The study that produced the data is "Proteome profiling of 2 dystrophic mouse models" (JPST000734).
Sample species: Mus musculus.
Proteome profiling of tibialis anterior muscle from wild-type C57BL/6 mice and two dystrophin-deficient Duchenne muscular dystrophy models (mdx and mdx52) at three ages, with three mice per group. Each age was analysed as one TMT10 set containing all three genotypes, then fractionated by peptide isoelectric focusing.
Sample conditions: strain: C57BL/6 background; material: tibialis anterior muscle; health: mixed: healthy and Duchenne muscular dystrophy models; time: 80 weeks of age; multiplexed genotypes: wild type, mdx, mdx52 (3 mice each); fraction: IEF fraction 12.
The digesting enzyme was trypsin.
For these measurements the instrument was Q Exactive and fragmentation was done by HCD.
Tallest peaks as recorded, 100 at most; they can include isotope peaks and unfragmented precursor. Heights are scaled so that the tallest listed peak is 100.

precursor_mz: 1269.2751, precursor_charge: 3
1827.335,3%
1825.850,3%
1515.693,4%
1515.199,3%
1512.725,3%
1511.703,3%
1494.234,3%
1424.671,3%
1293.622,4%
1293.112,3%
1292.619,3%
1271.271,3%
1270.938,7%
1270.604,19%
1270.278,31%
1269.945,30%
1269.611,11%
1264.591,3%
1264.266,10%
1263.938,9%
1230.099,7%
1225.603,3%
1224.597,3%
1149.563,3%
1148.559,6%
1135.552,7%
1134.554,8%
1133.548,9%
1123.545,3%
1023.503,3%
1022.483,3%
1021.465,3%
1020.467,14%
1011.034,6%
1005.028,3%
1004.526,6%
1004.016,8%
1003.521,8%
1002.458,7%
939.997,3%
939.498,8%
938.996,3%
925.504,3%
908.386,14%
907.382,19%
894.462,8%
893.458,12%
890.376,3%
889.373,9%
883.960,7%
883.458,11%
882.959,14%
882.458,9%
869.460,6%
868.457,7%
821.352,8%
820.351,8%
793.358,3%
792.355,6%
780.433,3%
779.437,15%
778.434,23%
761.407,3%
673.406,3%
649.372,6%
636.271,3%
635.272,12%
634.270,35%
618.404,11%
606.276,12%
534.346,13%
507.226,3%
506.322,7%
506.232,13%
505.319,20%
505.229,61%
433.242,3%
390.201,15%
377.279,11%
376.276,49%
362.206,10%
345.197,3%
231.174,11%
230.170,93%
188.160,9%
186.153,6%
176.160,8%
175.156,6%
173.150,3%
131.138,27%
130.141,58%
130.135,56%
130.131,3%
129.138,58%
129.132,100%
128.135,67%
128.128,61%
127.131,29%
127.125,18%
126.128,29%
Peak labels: 376.276 is y_1, 505.319 is y_2, 618.404 is y_3, 778.434 is y_4, 893.458 is y_5, 1123.545 is y_7, 1224.597 is y_8, 1424.671 is y_10, 1511.703 is y_11, 390.201 is b_1, 505.229 is b_2, 634.270 is b_3, 820.351 is b_4, 907.382 is b_5, 1020.467 is b_6, 1133.548 is b_7, 882.458 is b_11++, 938.996 is b_12++, 1003.521 is b_13++, 761.407 is y_4-NH3, 889.373 is b_5-H2O, 1002.458 is b_6-H2O, 362.206 is a_1, 606.276 is a_3, 792.355 is a_4, 230.170 is intact tag, 126.128 is reporter, 127.125 is reporter, 127.131 is reporter, 128.128 is reporter, 128.135 is reporter, 129.132 is reporter, 129.138 is reporter, 130.131 is reporter, 130.135 is reporter, 130.141 is reporter, 131.138 is reporter, 231.174 is intact tag isotope, 377.279 is y_1 isotope, 506.232 is b_2 isotope, 506.322 is y_2 isotope, 635.272 is b_3 isotope, 636.271 is b_3 2nd isotope, 779.437 is y_4 isotope, 780.433 is y_4 2nd isotope, 793.358 is a_4 isotope, 821.352 is b_4 isotope, 882.959 is b_11++ isotope, 883.458 is b_11++ 2nd isotope, 883.960 is b_11++ 3rd isotope, 890.376 is b_5-H2O isotope, 894.462 is y_5 isotope, 908.386 is b_5 isotope, 1004.016 is b_13++ isotope, 1004.526 is b_13++ 2nd isotope, 1005.028 is b_13++ 3rd isotope, 1021.465 is b_6 isotope, 1134.554 is b_7 isotope, 1135.552 is b_7 2nd isotope, 1225.603 is y_8 isotope
Shortlist:
1. [TMT6plex]-C[Carbamidomethyl]DEWSIISEGK[TMT6plex]IEC[Carbamidomethyl]ESAETTEDC[Carbamidomethyl]IEK[TMT6plex]	0.99
Chemical formula: C151[13C]12H260N35[15N]3O59S3 | Calculated monoisotopic mass: 3804.7989 Da | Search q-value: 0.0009 | Neutral mass: 3804.803 Da | Stretches of unproven order: S8-K11, C14-E15, A17-E18, T20-E21